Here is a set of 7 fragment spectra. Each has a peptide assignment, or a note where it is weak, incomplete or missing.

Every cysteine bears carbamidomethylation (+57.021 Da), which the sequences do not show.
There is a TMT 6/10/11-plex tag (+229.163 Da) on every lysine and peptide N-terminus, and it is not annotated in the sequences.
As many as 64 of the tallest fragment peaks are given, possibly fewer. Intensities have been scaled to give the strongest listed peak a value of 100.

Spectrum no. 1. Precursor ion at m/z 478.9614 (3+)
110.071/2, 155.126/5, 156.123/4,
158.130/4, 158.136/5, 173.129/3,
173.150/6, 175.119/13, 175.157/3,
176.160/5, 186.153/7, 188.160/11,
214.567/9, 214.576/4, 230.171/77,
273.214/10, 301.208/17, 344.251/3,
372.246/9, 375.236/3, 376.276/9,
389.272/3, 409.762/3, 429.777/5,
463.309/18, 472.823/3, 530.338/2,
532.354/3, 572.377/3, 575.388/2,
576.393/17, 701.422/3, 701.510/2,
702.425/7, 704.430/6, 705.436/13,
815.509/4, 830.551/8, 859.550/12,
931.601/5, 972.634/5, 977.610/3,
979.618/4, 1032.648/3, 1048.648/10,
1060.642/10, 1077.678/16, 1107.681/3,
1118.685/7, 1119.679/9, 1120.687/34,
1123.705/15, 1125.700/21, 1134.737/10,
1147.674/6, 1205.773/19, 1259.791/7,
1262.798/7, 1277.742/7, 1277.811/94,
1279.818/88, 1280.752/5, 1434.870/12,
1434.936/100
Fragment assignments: 175.119 [y1]; 375.236 [y3]; 1118.685 [y8]; 409.762 [b4^2+]; 931.601 [b5]; 1060.642 [b6]; 1147.674 [b7]; 372.246 [b3-H2O^2+]; 1032.648 [a6]; 1119.679 [a7]; 1434.870 [precursor]; 230.171 [tag ion]
Suggested sequence: SSKGLESIR [70%]; something unlisted [30%]

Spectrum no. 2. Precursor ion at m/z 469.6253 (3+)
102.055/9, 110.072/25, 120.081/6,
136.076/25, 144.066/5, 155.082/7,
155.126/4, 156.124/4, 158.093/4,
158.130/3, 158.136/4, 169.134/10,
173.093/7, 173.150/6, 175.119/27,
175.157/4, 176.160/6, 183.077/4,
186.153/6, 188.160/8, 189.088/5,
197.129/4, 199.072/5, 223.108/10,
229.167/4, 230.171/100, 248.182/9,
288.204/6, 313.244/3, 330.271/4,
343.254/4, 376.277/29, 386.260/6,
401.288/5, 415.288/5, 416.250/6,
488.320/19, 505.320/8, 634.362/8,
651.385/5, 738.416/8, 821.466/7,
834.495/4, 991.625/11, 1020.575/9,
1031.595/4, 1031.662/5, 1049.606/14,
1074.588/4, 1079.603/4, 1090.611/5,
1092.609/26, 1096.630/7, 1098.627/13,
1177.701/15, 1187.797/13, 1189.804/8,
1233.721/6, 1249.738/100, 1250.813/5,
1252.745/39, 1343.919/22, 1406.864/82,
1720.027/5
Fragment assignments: nothing assigned
Suggested sequence: no peptide assigned

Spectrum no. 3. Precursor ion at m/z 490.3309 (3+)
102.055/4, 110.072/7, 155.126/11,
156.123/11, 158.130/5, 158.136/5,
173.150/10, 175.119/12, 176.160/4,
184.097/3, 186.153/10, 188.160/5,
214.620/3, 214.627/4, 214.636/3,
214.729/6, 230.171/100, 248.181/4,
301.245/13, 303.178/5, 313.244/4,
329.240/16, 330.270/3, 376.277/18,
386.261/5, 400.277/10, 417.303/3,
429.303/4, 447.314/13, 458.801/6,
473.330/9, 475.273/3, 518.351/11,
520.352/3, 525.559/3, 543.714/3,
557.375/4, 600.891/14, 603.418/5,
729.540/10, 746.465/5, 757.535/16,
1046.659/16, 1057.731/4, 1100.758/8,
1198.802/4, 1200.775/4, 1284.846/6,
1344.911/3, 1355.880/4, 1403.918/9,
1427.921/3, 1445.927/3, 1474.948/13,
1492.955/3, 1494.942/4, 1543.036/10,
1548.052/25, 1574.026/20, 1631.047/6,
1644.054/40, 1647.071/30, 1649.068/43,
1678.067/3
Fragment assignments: nothing assigned
Suggested sequence: not identified

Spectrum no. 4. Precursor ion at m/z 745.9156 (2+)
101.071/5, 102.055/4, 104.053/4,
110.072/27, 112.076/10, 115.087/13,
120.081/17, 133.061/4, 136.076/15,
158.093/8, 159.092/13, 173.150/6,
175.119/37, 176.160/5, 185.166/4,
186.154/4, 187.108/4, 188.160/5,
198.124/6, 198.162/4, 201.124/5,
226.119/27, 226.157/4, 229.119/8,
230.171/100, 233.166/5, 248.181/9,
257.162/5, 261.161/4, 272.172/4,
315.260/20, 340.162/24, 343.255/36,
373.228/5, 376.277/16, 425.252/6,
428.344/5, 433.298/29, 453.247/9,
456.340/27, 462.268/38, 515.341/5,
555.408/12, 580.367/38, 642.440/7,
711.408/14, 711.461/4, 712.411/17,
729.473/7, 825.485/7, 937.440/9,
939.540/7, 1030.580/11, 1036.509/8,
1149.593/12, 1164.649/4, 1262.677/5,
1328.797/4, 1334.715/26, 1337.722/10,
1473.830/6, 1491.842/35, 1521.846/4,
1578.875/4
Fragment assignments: nothing assigned
Suggested sequence: no reliable match

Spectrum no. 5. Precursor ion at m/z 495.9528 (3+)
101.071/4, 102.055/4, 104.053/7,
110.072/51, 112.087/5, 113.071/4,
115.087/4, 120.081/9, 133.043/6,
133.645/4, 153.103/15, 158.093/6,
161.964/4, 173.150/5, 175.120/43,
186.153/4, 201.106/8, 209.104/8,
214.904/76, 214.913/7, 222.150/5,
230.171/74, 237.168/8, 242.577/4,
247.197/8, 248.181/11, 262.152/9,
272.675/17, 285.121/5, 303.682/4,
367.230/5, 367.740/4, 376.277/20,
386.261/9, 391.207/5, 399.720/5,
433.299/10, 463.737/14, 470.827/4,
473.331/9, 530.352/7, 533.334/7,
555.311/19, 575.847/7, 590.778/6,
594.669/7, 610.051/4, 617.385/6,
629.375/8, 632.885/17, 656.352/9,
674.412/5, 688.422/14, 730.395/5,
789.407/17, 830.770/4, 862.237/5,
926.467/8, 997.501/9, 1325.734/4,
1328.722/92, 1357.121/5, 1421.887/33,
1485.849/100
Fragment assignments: nothing assigned
Suggested sequence: unassigned

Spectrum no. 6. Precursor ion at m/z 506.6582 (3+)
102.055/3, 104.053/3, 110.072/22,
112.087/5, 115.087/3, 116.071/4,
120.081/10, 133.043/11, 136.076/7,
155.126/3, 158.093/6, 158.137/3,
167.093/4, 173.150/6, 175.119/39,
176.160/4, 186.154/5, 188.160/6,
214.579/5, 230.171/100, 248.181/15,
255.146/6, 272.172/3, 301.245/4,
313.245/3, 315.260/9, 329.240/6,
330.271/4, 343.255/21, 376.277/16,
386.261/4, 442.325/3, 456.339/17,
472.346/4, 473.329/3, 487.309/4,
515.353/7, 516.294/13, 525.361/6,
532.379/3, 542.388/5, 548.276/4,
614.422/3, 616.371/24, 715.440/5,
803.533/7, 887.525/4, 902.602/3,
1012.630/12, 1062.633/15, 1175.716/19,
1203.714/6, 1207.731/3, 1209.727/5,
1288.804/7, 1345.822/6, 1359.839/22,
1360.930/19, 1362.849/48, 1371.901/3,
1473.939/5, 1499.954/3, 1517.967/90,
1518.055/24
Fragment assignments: 175.119 [y1]; 532.379 [y2]; 803.533 [y5]; 902.602 [y6]; 1062.633 [y7]; 1175.716 [y8]; 343.255 [b1]; 456.339 [b2]; 616.371 [b3]; 715.440 [b4]; 887.525 [b6]; 158.093 [y1-NH3]; 515.353 [y2-NH3]; 614.422 [y3-NH3]; 315.260 [a1]; 1517.967 [precursor]; 112.087 [imm. R-NH3]; 133.043 [imm. C(cam)]; 230.171 [tag ion]
Suggested sequence: LICVATVKR [98%]

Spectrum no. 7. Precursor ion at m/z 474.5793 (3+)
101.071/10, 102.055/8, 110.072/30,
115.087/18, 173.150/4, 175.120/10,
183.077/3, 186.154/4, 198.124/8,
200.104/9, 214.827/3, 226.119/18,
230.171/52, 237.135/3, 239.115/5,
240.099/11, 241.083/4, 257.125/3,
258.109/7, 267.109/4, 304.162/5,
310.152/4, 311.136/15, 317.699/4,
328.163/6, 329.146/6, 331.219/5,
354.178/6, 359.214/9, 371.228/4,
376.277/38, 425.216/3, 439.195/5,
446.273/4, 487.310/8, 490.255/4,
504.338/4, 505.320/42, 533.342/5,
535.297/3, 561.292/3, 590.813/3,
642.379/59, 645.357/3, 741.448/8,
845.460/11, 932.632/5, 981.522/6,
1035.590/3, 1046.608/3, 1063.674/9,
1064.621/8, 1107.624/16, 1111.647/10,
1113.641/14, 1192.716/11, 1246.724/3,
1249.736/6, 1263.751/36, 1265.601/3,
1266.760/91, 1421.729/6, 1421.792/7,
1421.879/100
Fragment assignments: nothing assigned
Suggested sequence: unidentified

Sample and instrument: This sample is of Homo sapiens origin. enzyme=trypsin. Spectrometer: Q Exactive HF-X. Fragments with a clear isotope pattern were recalculated as singly charged ions.